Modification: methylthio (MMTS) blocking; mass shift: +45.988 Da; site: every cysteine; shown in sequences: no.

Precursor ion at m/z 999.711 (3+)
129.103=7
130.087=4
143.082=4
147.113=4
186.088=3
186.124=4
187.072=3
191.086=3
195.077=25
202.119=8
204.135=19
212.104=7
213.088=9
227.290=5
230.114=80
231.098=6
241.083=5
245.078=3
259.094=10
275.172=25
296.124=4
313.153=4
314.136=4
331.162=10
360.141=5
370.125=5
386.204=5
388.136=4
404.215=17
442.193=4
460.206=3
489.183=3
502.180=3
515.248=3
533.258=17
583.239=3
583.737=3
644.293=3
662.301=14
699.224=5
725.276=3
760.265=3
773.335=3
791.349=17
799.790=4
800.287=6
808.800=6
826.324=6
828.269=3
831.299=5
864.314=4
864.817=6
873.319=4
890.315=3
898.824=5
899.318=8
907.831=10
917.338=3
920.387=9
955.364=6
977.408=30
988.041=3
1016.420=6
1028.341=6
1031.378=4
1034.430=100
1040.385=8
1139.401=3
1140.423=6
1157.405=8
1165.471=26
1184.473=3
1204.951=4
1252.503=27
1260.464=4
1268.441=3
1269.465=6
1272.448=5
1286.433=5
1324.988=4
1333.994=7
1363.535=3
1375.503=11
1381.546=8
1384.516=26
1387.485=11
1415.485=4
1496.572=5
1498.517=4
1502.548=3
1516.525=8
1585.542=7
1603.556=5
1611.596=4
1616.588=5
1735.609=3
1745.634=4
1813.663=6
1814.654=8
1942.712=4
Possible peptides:
* TQTEEEAEHESDDDESMGGEEEEEAGK (prob. 99%)
Elemental formula: C115H173N31O61S | Matched intensity: 81% | Order not fixed by the main ion series: T1-Q2, A7-E8, S11-D12
Peak assignments: 1034.430 (y(10)), 230.114 (b(2)), 977.408 (y(9)), 1252.503 (y(12)), 1165.471 (y(11)), 1384.516 (y(25)++), 275.172 (y(3)), 204.135 (y(2)), 533.258 (y(5)), 791.349 (y(7)), 404.215 (y(4)), 662.301 (y(6)), 1375.503 (y(25)-H2O++), 331.162 (b(3)), 259.094 (int(EE)), 907.831 (b(16)-H2O++), 920.387 (y(8)), 213.088 (b(2)-NH3), 1814.654 (b(16)-H2O), 1040.385 (y(19)++), 899.318 (y(17)-NH3++ 13C), 1381.546 (y(13)), 202.119 (a(2)), 1333.994 (y(24)++), 212.104 (b(2)-H2O), 129.103 (y(1)-H2O), 1269.465 (y(23)++), 800.287 (b(14)-NH3++), 1813.663 (y(17)), 1016.420 (y(10)-H2O), 808.800 (b(14)++), 1140.423 (y(21)++), 231.098 (int(TE)), 864.817 (b(15)-H2O++ 13C), 898.824 (y(17)-NH3++), 360.141 (int(TEE)), 386.204 (y(4)-H2O), 1616.588 (b(14)), 241.083 (int(EE-H2O)), 370.125 (int(EEE-H2O)), 1496.572 (y(14)), 147.113 (y(1)), 1611.596 (y(15)), 1745.634 (b(15)), 1260.464 (y(23)-H2O++), 388.136 (int(EEE)), 442.193 (b(4)-H2O), 873.319 (b(15)++), 799.790 (b(14)-H2O++), 1942.712 (y(18)), 864.314 (b(15)-H2O++), 1204.951 (y(22)++), 186.124 (y(2)-H2O), 130.087 (y(1)-NH3), 313.153 (b(3)-H2O), 1324.988 (y(24)-H2O++), 1031.378 (y(19)-H2O++), 314.136 (b(3)-NH3), 1363.535 (y(13)-H2O), 583.737 (b(10)-H2O++), 583.239 (y(11)++), 773.335 (y(7)-H2O), 515.248 (y(5)-H2O), 1184.473 (b(10)), 644.293 (y(6)-H2O), 489.183 (int(TEEE)), 245.078 (int(DE)), 187.072 (int(GE)), 460.206 (b(4))

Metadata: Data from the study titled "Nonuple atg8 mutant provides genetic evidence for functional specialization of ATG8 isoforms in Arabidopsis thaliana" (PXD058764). Sample organism: Arabidopsis thaliana. Sample conditions: strain: Col-0; material: seedlings, 7-day-old; extract: streptavidin pull-down of biotinylated proteins, on-bead trypsin digest. Digestion enzyme: trypsin. Fragmentation: HCD; instrument: Orbitrap Exploris 480.